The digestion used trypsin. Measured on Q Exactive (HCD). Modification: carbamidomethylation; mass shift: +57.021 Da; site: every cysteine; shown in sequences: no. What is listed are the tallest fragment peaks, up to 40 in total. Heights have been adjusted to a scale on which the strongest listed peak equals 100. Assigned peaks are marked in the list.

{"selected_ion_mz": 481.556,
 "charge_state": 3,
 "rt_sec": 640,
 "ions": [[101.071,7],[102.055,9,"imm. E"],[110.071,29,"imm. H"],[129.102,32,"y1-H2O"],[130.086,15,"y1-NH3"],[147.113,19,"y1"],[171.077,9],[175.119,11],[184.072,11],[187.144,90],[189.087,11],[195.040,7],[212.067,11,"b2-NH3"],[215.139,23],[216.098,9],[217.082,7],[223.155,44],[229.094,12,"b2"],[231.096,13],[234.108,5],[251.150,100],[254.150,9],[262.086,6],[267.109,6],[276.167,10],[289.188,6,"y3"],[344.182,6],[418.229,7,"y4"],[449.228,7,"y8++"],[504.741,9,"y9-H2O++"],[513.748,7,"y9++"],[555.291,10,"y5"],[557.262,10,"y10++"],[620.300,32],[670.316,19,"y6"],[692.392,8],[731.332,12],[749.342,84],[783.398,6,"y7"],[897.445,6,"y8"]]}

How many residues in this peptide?
It contains 13 residues.

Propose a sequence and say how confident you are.
NNTSENIDHEAAK (99%)

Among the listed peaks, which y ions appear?
y1, y3, y4, y5, y6, y7, y8, y9 and y10.

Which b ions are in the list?
b2.

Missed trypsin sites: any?
None.